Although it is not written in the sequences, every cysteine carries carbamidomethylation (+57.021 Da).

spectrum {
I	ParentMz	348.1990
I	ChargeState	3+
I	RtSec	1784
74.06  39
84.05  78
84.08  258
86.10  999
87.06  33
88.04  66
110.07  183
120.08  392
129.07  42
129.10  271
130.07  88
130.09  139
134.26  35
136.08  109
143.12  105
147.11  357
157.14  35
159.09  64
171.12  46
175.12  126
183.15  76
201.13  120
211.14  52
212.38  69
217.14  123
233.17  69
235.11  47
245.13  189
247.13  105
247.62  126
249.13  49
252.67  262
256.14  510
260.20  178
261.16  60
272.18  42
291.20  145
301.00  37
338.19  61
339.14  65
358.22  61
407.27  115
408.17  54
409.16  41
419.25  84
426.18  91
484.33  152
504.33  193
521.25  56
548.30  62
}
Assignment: SNHSLPFLK
Confidence: very high
Mods: none
Formula: C48H75N13O13
Calculated monoisotopic mass: 1041.5607 Da
Explained intensity: 65%
Backbone bonds with an ion: 6 of 8
Neutral mass: 1041.575 Da
Cleavage: one end was not made by the enzyme
Residues whose order the peaks leave open: S1-H3
Annotation: 147.11 (y1), 74.06 (y1++), 260.20 (y2), 407.27 (y3), 504.33 (y4), 252.67 (y4++), 339.14 (b3), 426.18 (b4), 129.10 (y1-H2O), 130.09 (y1-NH3), 408.17 (b4-H2O), 409.16 (b4-NH3), 521.25 (b5-H2O), 183.15 (internal LP-CO), 201.13 (internal SL), 211.14 (internal LP), 217.14 (internal PF-CO), 245.13 (internal PF), 338.19 (internal HSL), 358.22 (internal LPF), 84.08 (immonium K-NH3), 86.10 (immonium L/I), 87.06 (immonium N), 110.07 (immonium H), 120.08 (immonium F)

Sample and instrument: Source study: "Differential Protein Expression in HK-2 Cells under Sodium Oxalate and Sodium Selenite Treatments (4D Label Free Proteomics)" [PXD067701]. The material is from Homo sapiens. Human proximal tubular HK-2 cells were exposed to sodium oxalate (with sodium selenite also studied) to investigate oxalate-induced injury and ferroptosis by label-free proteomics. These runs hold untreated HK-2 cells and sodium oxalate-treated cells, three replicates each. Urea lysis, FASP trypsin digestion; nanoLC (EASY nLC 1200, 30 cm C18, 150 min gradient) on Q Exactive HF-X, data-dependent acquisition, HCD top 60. Recorded for this sample: strain: HK-2; material: cells. The proteins underwent trypsin digestion. Fragmentation: HCD.